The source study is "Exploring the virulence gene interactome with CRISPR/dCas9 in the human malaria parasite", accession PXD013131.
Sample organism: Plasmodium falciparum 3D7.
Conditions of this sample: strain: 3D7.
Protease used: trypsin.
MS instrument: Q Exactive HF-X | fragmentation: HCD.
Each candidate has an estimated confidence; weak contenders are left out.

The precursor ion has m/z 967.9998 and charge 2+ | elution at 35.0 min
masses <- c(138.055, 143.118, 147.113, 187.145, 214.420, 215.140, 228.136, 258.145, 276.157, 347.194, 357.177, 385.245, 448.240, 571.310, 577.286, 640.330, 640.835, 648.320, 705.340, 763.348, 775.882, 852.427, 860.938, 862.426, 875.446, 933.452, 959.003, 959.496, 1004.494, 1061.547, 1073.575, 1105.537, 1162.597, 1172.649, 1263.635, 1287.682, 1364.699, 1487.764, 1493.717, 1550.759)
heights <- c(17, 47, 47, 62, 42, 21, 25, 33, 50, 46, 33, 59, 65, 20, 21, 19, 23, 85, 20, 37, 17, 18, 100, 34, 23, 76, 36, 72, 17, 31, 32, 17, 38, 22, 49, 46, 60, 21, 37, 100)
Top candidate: TLK(+42.01)GETTTKAVDAETAEK
Certainty: fairly confident
Formula: C81H139N21O33
Error: +0.3 ppm
Share of listed intensity explained: 89%
Taxon: Streptococcus sp.
Order not fixed by the main ion series: T1-L2
Interpreted peaks: {"147.113": "y1 +K", "276.157": "y2 +E", "347.194": "y3 +A", "448.240": "y4 +T", "577.286": "y5 +E", "648.320": "y6 +A", "763.348": "y7 +D", "862.426": "y8 +V", "933.452": "y9 +A", "1061.547": "y10 +K", "1162.597": "y11 +T", "1263.635": "y12 +T", "1364.699": "y13 +T", "1493.717": "y14 +E", "1550.759": "y15 +G", "775.882": "y15++", "860.938": "y16++ +K(+42.01)", "215.140": "b2 +TL", "385.245": "b3 +K(+42.01)", "571.310": "b5 +GE", "1073.575": "b10", "1172.649": "b11 +V", "1287.682": "b12 +D", "1487.764": "b14 +AE", "258.145": "y2-H2O", "852.427": "y16-NH3++", "187.145": "a2", "959.003": "precursor-H2O++", "959.496": "precursor-NH3++", "228.136": "int. K(+42.01)G", "357.177": "int. K(+42.01)GE", "143.118": "imm(K(ac))"}